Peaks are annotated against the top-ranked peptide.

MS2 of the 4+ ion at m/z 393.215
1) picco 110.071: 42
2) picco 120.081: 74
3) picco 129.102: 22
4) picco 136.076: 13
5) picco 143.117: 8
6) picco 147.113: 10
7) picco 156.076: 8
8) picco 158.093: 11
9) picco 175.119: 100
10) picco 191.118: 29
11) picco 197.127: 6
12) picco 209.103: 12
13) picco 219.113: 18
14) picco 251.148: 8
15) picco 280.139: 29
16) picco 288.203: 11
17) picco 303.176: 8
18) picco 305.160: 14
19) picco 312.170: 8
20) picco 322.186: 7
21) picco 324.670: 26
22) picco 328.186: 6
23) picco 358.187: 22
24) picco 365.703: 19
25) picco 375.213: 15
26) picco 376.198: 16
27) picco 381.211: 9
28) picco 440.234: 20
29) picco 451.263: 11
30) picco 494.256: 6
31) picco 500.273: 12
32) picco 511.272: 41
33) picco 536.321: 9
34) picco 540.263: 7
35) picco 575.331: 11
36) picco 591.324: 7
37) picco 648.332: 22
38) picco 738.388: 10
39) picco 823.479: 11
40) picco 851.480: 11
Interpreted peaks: 110.071 (immonium H), 120.081 (immonium F), 158.093 (y1-17), 175.119 (y1), 191.118 (a2), 209.103 (internal-HA), 219.113 (b2), 251.148 (internal-LH), 303.176 (y2), 322.186 (internal-LHA), 324.670 (y5^2), 358.187 (b3-17), 375.213 (b3), 381.211 (y6^2), 440.234 (y3), 500.273 (y12^3), 511.272 (y4), 575.331 (b5), 648.332 (y5)
Possible sequences:
#1 AFRLSSFLHAHQR, 0.99
Modified residues: none
Elemental formula: C71H108N24O17
Bond coverage: 10 of 12
Precursor neutral mass: 1568.831 Da
Stretches of unproven order: L4-S5, S6-F7

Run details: Sample conditions: run type: standard. Which fragmentation method? HCD. Source: synthetic peptides.